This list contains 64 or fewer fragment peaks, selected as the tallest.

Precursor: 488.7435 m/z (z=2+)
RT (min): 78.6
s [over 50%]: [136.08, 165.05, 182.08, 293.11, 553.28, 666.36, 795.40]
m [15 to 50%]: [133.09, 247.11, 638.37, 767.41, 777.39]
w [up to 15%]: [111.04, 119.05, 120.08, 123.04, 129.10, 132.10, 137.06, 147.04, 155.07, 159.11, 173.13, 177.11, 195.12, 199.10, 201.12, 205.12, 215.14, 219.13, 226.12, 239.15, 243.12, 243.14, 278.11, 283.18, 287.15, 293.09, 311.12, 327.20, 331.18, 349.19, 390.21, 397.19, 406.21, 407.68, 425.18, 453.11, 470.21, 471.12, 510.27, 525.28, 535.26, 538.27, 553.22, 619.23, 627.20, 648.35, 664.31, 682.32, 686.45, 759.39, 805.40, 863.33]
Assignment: KGYGFIEY (99%)
Modifications: none | Molecular formula: C48H65N9O13 | Error: +2.3 ppm | Intensity explained: 67% | Protein's organism: Homo sapiens
Peak assignments: 795.40 b7; 666.36 b6; 182.08 y1; 553.28 b5; 136.08 imm Y; 293.11 y2-18; 638.37 a6; 777.39 b7-18; 767.41 a7; 120.08 imm F; 425.18 int GYGF; 648.35 b6-18; 525.28 a5; 243.14 int IE; 215.14 int IE-28; 331.18 b3-18; 349.19 b3; 535.26 b5-18; 406.21 b4; 278.11 int GYG; 311.12 y2

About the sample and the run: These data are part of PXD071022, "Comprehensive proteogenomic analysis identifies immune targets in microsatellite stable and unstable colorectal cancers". The biological source of the sample is Homo sapiens. The sample: material: primary tumor tissue (colon); clinical group: colorectal adenocarcinoma; extract: HLA class I peptides (W6/32 immunoprecipitation). Undigested sample; no protease applied. Spectra from Orbitrap Ascend.